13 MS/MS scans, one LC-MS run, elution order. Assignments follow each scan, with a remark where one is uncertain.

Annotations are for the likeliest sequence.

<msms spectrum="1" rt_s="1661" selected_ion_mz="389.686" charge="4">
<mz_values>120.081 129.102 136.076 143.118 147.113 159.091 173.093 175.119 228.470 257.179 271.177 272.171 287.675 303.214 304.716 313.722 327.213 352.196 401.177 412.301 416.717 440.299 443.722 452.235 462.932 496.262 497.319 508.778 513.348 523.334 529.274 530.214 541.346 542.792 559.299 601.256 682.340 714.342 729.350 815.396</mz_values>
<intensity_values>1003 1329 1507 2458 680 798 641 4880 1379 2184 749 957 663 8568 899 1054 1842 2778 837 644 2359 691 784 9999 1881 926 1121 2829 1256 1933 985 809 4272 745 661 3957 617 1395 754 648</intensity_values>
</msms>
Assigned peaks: immonium Y (136.076), immonium W (159.091), y1+ (175.119), y2+ (272.171), y4+ (496.262), y5+ (682.340)
Proposed peptides:
#1 M(ox)GHQQLYWSHPR (confidence 90%)
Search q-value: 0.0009

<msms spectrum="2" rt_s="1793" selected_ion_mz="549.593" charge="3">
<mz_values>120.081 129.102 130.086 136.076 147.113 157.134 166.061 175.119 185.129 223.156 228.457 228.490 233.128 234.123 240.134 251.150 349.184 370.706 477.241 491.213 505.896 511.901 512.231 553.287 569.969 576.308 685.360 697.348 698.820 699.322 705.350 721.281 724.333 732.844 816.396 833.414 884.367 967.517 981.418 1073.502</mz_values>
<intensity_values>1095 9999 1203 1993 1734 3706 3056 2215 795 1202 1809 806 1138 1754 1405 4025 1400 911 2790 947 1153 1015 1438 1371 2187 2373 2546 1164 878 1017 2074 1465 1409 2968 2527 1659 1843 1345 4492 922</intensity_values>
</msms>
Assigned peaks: y1-H2O+ (129.102), y1-NH3+ (130.086), immonium Y (136.076), y1+ (147.113), a2+ (223.156), b2+ (251.150), y9++ (491.213), y14+++ (511.901), y14+++ isotope (512.231), y13++ (698.820), y13++ isotope (699.322), y8+ (884.367), y9+ (981.418)
Proposed peptides:
#1 IHTGEKPYVCPDCGK (confidence 90%)
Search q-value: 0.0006

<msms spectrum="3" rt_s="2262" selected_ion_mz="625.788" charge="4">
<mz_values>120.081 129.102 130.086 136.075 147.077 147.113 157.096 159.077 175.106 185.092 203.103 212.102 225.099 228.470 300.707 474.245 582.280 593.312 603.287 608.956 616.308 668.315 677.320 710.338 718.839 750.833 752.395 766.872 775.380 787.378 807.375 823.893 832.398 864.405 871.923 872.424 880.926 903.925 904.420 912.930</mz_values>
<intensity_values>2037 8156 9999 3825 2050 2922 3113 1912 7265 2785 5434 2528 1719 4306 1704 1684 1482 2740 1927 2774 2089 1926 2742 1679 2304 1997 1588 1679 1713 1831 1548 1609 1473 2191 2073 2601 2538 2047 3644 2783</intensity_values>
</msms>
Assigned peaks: immonium Y (136.075), a2+ (175.106), b2-H2O+ (185.092), b2+ (203.103), y4++ (300.707), y7++ (474.245), y14+++ (608.956), y10-H2O++ (668.315), y10++ (677.320), y11-CH4SO++ (718.839), y11++ (750.833), y12-CH4SO++ (775.380), y12++ (807.375), y13-CH4SO++ (832.398), y13++ (864.405), y14-CH4SO++ (880.926), y14-H2O++ (903.925), y14-NH3++ (904.420), y14++ (912.930)
Proposed peptides:
#1 TTSSANNPNLM(ox)YQDECDRRLR (confidence 90%)
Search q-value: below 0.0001

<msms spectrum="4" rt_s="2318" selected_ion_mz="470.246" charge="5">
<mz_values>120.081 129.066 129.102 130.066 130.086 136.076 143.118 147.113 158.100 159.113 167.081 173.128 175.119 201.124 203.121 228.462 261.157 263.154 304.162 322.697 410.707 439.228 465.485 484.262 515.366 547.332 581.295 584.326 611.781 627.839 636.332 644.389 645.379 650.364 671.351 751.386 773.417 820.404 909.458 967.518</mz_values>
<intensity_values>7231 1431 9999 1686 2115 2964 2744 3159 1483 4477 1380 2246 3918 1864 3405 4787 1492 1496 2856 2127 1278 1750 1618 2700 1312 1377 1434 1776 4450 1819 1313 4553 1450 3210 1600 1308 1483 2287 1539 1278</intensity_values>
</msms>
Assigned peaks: immonium F (120.081), y1-H2O+ (129.102), y1-NH3+ (130.086), y1+ (147.113), b2+ (261.157), b8-H2O++ (410.707), y8++ (484.262), y10++ (584.326), y11++ (627.839), y12++ (671.351), b7+ (751.386), b8-H2O+ (820.404), b9+ (909.458), y8+ (967.518)
Proposed peptides:
#1 IFHAPNASAPSSSLSTFKDKNK (confidence 90%)
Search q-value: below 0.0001

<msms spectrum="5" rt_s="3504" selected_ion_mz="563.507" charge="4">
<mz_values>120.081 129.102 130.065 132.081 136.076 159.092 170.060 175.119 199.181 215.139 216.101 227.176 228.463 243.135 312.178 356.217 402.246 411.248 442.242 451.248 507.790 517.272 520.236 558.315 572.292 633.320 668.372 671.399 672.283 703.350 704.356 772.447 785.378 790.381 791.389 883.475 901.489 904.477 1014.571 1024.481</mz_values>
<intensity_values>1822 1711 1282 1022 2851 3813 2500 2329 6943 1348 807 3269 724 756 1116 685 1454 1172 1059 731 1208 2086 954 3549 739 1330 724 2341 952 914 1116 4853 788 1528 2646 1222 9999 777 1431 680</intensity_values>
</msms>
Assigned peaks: immonium Y (136.076), immonium W (159.092), y1+ (175.119), y3+ (402.246), y4+ (517.272), y5+ (703.350), y6+ (790.381), y8+ (1024.481)
Proposed peptides:
#1 WELDDSSEKHAYSWDINR (confidence 90%)
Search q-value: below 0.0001
Likely interfering peptide: LLETLFVHR [z=2] - b2+ (227.176), y2+ (312.178), b3+ (356.217), y3+ (411.248), y4+ (558.315), y5+ (671.399), y6+ (772.447), y7+ (901.489), y8+ (1014.571)

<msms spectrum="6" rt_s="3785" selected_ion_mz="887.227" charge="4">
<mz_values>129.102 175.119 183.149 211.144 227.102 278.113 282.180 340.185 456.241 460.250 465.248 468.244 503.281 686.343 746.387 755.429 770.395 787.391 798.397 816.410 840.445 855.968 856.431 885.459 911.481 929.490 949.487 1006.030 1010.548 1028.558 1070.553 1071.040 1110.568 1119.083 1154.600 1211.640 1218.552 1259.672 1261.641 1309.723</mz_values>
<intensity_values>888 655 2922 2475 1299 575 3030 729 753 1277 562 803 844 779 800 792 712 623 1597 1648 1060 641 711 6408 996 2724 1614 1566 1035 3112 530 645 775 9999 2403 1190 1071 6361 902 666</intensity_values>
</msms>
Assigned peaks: y1+ (175.119), PI-CO internal (183.149), PI internal (211.144), PE internal (227.102), PIA internal (282.180), PEL internal (340.185), b9-H2O++ (456.241), y4+ (460.250), b9++ (465.248), PELQ internal (468.244), b5+ (503.281), y6+ (686.343), y20+++ (746.387), y7+ (787.391), b8-H2O+ (798.397), b8+ (816.410), y16++ (885.459), b9-H2O+ (911.481), b9+ (929.490), y17++ (949.487), y18++ (1006.030), b10-H2O+ (1010.548), b10+ (1028.558), y19++ (1070.553), y10-NH3+ (1110.568), y20++ (1119.083), y21++ (1154.600), y23++ (1259.672), b13+ (1309.723)
Proposed peptides:
#1 SSVKTPESIVPIAPELQPSTSRNQLVTPEPTSR (confidence 90%)
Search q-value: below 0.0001

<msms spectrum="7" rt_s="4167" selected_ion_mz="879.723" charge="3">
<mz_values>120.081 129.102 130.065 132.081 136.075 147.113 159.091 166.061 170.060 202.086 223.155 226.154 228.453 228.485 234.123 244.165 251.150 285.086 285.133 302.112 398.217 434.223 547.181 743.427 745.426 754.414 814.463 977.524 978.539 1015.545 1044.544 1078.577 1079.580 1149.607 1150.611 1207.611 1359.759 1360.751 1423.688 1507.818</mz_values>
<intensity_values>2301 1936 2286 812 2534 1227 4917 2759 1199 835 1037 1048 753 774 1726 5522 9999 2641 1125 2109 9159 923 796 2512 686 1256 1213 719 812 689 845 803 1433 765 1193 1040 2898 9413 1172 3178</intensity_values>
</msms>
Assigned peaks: immonium F (120.081), y1-H2O+ (129.102), immonium Y (136.075), y1+ (147.113), immonium W (159.091), y2-H2O+ (226.154), y2+ (244.165), b2+ (302.112), y9+ (1044.544), y10+ (1207.611), y12+ (1423.688)
Proposed peptides:
#1 WDFDTQEEYSEYMNNKEALPK (confidence 90%)
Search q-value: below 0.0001
Likely interfering peptide: IHFPLATYAPVISAEK [z=2] - b2+ (251.150), b3+ (398.217), y4+ (434.223), y7+ (743.427), y8+ (814.463), y9+ (977.524), y10+ (1078.577), y11+ (1149.607)

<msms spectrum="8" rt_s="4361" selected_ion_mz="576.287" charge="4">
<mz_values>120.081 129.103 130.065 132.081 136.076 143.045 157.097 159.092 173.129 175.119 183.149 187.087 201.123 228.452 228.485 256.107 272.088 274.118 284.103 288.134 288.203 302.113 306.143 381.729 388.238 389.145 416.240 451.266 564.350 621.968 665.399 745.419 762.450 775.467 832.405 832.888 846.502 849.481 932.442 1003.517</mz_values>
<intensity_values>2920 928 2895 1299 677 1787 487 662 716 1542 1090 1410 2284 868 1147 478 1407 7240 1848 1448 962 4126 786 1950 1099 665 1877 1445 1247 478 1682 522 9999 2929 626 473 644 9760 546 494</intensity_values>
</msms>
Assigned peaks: immonium F (120.081), immonium W (159.092), y1+ (175.119), a2+ (201.123), y15+++ (621.968), y6+ (745.419), y15++ (932.442)
Proposed peptides:
#1 DIPLSLMNDWKDEFKAHSR (confidence 60%)
Likely interfering peptide: DWSPTLYIR [z=2] - y2+ (288.203), b2+ (302.113), b3+ (389.145), y3+ (451.266), y4+ (564.350), y5+ (665.399), y6+ (762.450), y7+ (849.481)

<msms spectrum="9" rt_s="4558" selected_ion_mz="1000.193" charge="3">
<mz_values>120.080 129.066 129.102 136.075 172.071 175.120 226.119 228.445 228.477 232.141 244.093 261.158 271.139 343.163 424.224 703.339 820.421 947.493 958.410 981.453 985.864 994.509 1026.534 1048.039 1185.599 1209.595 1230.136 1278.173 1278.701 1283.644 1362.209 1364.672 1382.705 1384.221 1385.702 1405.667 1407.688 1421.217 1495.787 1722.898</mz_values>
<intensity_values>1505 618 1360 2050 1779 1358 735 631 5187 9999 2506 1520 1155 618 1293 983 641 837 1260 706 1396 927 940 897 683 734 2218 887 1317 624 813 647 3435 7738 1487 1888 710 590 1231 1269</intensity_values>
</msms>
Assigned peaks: immonium F (120.080), immonium Y (136.075), y1+ (175.120), PQ internal (226.119), y2+ (232.141), DQ internal (244.093), b2+ (261.158), DQV internal (343.163), b3+ (424.224), y6-NH3+ (703.339), y8+ (947.493), precursor-NH3+++ (994.509), b17++ (1026.534), y18++ (1048.039), y21-NH3++ (1230.136), b21++ (1278.173), b23++ (1384.221)
Proposed peptides:
#1 LFYVPQRPYMTLGTLRDQVIYPDGR (confidence 90%)
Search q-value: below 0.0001

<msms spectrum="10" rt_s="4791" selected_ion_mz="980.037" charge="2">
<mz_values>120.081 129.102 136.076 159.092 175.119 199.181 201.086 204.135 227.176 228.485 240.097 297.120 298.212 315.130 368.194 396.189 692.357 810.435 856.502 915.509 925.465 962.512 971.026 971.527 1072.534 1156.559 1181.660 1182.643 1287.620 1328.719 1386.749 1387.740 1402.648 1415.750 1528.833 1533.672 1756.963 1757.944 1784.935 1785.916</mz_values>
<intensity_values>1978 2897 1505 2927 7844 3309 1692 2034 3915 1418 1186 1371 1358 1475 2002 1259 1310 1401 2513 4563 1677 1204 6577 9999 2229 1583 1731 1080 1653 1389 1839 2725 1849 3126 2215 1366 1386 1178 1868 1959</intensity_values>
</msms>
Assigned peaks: immonium F (120.081), immonium W (159.092), y1+ (175.119), b2-H2O+ (240.097), b3-H2O+ (297.120), b3+ (315.130), b4-H2O+ (396.189), y8+ (856.502), y16++ (915.509), precursor-H2O++ (971.026), precursor-NH3++ (971.527), y10-NH3+ (1181.660), y11-NH3+ (1328.719), y12-NH3+ (1415.750), y13-NH3+ (1528.833), b16+ (1784.935)
Proposed peptides:
#1 EQGVLSFWRGNLANVIR (confidence 90%)
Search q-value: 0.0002
Likely interfering peptide: LLAEMDSQFDSTTGFLGK [z=2] - y2+ (204.135), b2+ (227.176), b3+ (298.212), y8+ (810.435), y9+ (925.465), y10+ (1072.534), y12+ (1287.620), y13+ (1402.648)

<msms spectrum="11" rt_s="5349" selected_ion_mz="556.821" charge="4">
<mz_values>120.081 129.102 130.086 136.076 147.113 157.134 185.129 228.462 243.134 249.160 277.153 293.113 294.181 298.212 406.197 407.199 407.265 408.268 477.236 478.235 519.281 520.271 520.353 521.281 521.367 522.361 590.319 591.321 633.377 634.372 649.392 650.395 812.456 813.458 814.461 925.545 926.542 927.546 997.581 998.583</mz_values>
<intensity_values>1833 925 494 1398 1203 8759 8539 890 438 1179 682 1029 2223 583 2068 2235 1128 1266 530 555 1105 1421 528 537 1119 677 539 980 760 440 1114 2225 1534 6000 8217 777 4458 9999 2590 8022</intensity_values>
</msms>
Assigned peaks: immonium F (120.081), y1-H2O+ (129.102), y1-NH3+ (130.086), y1+ (147.113), y11++ (633.377)
Proposed peptides:
#1 FDLLEELVAKEVLHALKEK (confidence 60%)
Likely interfering peptide: IAIYELLFK [z=2] - b2+ (185.129), y2+ (294.181), b3+ (298.212), y3+ (407.265), y4+ (520.353), b5+ (590.319), y5+ (649.392), y6+ (812.456), y7+ (925.545)

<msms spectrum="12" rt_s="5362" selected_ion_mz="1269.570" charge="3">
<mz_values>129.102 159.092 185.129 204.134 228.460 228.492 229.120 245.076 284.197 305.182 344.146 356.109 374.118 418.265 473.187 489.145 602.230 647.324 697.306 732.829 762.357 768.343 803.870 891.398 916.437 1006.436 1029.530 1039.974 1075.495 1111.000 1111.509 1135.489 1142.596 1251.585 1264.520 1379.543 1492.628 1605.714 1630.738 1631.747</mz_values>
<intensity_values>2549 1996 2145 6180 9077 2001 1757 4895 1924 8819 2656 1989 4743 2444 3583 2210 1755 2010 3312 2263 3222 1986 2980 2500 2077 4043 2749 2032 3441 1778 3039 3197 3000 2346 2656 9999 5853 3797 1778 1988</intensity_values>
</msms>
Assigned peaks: y1-H2O+ (129.102), b2+ (185.129), y2+ (204.134), DL internal (229.120), DE internal (245.076), b3+ (284.197), y3+ (305.182), LDD internal (344.146), DEE-H2O internal (356.109), DEE internal (374.118), y4+ (418.265), LDDE internal (473.187), DDEE internal (489.145), y7+ (762.357), y8+ (891.398), b9+ (916.437), y9+ (1006.436), b10+ (1029.530), y10+ (1135.489), b11+ (1142.596), y11+ (1264.520), y12+ (1379.543), y13+ (1492.628), y14+ (1605.714), b15+ (1630.738), b15+ isotope (1631.747)
Proposed peptides:
#1 ALVTSQNSDLLDDEEVEDEVLLDEEDEDNDITGK (confidence 99%)
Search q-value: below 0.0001

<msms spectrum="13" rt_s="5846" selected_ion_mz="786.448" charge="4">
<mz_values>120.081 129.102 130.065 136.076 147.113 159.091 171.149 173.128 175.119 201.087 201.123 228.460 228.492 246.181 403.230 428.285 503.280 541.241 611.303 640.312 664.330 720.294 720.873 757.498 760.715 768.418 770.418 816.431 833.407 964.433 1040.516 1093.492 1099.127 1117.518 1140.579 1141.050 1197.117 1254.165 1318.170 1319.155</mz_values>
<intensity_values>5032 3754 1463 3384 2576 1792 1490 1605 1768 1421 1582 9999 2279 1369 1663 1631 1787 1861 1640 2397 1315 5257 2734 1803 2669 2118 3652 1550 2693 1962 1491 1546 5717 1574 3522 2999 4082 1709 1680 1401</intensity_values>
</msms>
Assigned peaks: y1-H2O+ (129.102), immonium Y (136.076), y1+ (147.113), immonium W (159.091), y2+ (246.181), y6+ (757.498), b7-NH3+ (816.431), y18++ (1099.127)
Proposed peptides:
#1 QNKYSVLLPTYNERENLPLIVWLLVK (confidence 60%)

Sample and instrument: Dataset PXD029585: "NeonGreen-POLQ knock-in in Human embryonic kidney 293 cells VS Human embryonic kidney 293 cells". The sample analysed here came from Homo sapiens. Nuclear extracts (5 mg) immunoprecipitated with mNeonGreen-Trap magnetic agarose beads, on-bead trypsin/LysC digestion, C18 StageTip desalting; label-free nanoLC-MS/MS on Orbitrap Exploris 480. Conditions of this sample: strain: HEK-293T; material: nuclear extract; extract: mNeonGreen-Trap immunoprecipitation. For digestion, trypsin was used. Mass spectrometer Orbitrap Exploris 480, fragmentation HCD.